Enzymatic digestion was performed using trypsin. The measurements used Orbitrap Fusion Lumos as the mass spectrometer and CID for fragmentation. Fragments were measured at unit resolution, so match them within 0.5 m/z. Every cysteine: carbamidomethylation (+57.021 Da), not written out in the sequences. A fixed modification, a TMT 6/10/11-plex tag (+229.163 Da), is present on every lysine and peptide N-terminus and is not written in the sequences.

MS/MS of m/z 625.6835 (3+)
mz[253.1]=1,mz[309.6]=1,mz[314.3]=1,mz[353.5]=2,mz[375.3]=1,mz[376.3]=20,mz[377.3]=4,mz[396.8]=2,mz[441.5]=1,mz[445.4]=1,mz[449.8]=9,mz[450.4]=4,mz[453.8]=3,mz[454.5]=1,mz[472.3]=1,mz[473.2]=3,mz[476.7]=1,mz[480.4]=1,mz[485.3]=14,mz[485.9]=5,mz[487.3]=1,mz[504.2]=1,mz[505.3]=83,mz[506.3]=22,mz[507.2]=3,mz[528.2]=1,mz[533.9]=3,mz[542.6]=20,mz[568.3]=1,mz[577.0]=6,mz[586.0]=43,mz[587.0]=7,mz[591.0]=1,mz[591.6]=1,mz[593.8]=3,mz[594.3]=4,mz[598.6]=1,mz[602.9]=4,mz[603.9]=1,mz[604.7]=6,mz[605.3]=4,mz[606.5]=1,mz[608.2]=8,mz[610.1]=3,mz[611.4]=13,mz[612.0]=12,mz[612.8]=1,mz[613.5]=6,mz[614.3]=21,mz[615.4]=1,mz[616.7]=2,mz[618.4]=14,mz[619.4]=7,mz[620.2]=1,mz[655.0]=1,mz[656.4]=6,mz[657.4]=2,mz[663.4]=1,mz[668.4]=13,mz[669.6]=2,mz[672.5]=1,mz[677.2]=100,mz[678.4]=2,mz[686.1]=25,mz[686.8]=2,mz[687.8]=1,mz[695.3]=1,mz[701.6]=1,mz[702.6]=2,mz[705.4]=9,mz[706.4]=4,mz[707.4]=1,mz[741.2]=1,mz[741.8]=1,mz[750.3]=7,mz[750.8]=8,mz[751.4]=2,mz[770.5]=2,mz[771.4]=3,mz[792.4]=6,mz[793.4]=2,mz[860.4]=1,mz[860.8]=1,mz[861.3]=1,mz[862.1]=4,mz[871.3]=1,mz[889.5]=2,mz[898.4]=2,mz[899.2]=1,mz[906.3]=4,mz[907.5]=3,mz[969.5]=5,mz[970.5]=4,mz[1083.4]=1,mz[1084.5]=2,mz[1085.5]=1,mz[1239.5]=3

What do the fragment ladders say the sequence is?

For precursor m/z 625.6835 and charge 3+: neutral mass 1874.029 Da.

With water plus a proton (19.018) as the starting point, the y ladder from the C-terminus reads:
y1 376.3: +357.3 = K(+229.16)
y2 505.3: +129.0 = E
y3 618.4: +113.1 = L/I
y4 705.4: +87.0 = S
y5 792.4: +87.0 = S
The last y ion falls 1082.6 short of MH+, which corresponds to a gap (residues unknown)

Here is the b series, read from the N-terminus and starting from a proton (1.007):
b(n) 656.4: +655.4 = a gap (residues unknown)
b(n) 770.5: +114.1 = N
b(n) 898.4: +127.9 = Q
b(n) 969.5: +71.1 = A

b 969.5 plus y 792.4 differs from the neutral mass plus two protons by 114.1 = N

The steps fix [655.4]NQANSSLEK, where a mass stands for residues that they leave open. Leu and Ile weigh the same, so both are written L.

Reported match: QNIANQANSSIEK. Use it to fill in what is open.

[TMT6plex]-QNIA weighs 655.386, for the gap of 655.4.
Calculated mass 1874.026 Da; observed 1874.029 Da.

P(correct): 99%
Peak labels:
376.3 → y1
377.3 → y1 iso1
449.8 → b6^2+
453.8 → y6^2+
485.3 → b7^2+
505.3 → y2
506.3 → y2 iso1
542.6 → b8^2+
586.0 → b9^2+
618.4 → y3
619.4 → y3 iso1
656.4 → b4
657.4 → b4 iso1
677.2 → b11-H2O^2+
686.1 → b11^2+
702.6 → y11^2+
705.4 → y4
706.4 → y4 iso1
770.5 → b5
792.4 → y5
793.4 → y5 iso1
889.5 → y6-NH3
898.4 → b6
969.5 → b7
970.5 → b7 iso1